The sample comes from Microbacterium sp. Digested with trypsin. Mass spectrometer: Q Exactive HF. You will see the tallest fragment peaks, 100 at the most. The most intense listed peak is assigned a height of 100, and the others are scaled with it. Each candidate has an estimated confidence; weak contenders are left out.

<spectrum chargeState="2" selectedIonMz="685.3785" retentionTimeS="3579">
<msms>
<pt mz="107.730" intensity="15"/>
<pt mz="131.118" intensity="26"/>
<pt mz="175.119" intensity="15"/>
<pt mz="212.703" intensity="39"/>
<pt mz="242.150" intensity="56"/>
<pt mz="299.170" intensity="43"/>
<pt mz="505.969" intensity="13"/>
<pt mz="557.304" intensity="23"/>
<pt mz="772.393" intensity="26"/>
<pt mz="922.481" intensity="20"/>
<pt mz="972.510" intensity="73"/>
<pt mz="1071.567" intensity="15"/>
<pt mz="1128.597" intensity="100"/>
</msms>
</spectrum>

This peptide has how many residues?
It has 13 residues.

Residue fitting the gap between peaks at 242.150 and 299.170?
The gap is 57.020, which matches glycine (G), residue mass 57.021.

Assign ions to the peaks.
175.12 = y1 +R, 557.30 = y5, 772.39 = y7 +SQ, 972.51 = y9 +SL, 1128.60 = y11 +GV, 242.15 = b2 +LQ, 299.17 = b3 +G

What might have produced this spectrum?
LQGVSLSQGPIDR
Posterior probability: 0.99

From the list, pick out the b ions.
b2 and b3.

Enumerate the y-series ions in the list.
y1, y5, y7, y9 and y11.

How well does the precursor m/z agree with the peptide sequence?
The calculated m/z is 685.3753, so the error is +4.6 ppm.

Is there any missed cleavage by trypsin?
None present.